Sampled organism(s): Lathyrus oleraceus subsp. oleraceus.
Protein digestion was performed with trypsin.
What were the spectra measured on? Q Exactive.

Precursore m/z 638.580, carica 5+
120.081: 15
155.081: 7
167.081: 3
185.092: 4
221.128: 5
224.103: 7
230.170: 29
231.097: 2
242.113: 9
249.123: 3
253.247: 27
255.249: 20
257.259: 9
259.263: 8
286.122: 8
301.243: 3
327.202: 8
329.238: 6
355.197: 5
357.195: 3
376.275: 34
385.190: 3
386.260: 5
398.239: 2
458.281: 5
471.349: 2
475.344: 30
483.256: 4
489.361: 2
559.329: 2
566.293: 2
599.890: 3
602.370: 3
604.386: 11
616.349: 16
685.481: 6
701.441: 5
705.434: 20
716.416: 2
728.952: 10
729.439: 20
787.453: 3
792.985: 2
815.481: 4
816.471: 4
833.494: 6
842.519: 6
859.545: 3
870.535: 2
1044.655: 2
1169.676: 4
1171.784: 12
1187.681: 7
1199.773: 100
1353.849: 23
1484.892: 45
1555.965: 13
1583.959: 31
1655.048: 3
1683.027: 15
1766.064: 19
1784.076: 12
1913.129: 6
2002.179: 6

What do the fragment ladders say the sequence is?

For the precursor at m/z 638.580 in charge state 5+, the neutral mass is 3187.864 Da.

y series, read from the C-terminus, starting from water plus a proton (19.018):
y1 376.275: +357.257 = K(+229.16)
y2 475.344: +99.069 = V
y3 604.386: +129.042 = E
y4 705.434: +101.048 = T
y5 833.494: +128.060 = Q
y ion 1187.681: +354.187 = residues not identified by this step
Gap between the last y ion and the whole peptide (MH+): 2001.19 = residues not identified by this step

b ions, from the N-terminus, starting at a proton (1.007):
b1 329.238: +328.231 = V with the terminal +229.16
b2 458.281: +129.043 = E
b3 559.329: +101.048 = T
b4 616.349: +57.020 = G
b5 729.439: +113.090 = L/I
b6 842.519: +113.080 = L/I
b7 1199.773: +357.254 = K(+229.16)
b9 1353.849: +154.076 = possibly G + P (order not shown)
b10 1484.892: +131.043 = M
b11 1583.959: +99.067 = V
b12 1683.027: +99.068 = V
b13 1784.076: +101.049 = T
b15 2002.179: +218.103 = possibly A + F (order not shown)

Sequence with mass gaps: (+229.16)-VETGLLK(+229.16)[gap 154.076]MVVT[gap 218.103][gap 354.187]QTEVK(+229.16). L stands for leucine or isoleucine, which have the same mass.

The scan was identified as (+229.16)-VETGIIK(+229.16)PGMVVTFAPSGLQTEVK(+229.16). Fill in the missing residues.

154.076 = PG (calculated 154.074)
218.103 = FA (calculated 218.106)
354.187 = PSGL (calculated 354.190)
Its calculated mass is 3187.850 Da, and the precursor gives 3187.864.

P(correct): 0.99
Assignments:
mz,ion
120.081,immonium F
155.081,int PG
167.081,int PS-H2O
185.092,int PS
221.128,int TF-CO
224.103,int PSG-H2O
230.170,cleaved tag
231.097,int ET
242.113,int PSG
249.123,int TF
286.122,int PGM
301.243,a1+
329.238,b1+
355.197,int PSGL
376.275,y1+
385.190,int PGMV
458.281,b2+
471.349,int IK(+229.16)
475.344,y2+
483.256,int PSGLQ
559.329,b3+
604.386,y3+
616.349,b4+
701.441,a5+
705.434,y4+
729.439,b5+
815.481,y5-H2O+
816.471,y5-NH3+
833.494,y5+
842.519,b6+
1169.676,y9-H2O+
1171.784,a7+
1187.681,y9+
1199.773,b7+
1353.849,b9+
1484.892,b10+
1555.965,a11+
1583.959,b11+
1683.027,b12+
1766.064,b13-H2O+
1784.076,b13+
1913.129,b14-H2O+
2002.179,b15+